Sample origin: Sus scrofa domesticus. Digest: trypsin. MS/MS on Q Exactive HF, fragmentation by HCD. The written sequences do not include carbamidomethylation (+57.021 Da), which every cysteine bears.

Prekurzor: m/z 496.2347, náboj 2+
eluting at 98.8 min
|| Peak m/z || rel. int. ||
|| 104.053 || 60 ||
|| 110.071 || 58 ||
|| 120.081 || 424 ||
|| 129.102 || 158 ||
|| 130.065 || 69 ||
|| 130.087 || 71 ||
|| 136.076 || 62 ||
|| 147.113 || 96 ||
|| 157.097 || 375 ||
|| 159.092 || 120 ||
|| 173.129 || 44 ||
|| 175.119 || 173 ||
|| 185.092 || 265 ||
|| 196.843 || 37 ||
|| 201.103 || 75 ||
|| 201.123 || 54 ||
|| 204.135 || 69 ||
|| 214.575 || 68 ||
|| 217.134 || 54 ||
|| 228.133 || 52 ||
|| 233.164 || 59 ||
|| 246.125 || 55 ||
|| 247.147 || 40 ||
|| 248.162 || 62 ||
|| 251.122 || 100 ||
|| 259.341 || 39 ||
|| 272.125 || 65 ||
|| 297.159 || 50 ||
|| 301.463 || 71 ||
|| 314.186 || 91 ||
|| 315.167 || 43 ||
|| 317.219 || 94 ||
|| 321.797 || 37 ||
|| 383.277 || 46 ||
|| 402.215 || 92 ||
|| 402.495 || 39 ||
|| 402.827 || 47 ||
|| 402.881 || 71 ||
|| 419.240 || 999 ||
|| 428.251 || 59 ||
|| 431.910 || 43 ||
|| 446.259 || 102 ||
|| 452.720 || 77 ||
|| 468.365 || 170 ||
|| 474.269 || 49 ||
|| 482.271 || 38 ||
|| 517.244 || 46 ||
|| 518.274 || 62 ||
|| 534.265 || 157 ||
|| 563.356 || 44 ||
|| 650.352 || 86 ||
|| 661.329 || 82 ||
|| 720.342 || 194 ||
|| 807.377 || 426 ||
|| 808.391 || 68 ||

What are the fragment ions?
y1 = 175.119, y3 = 419.240, y4 = 534.265, y5 = 720.342, y6 = 807.377, y7^2+ = 452.720, b2 = 185.092, b3 = 272.125, y3-NH3 = 402.215, y4-NH3 = 517.244, a2 = 157.097, immonium F = 120.081, immonium W = 159.092

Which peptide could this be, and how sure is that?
{"SPSWDPFR": 0.99}

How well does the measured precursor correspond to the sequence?
Theoretical m/z = 496.2352, thus error = -1.1 ppm.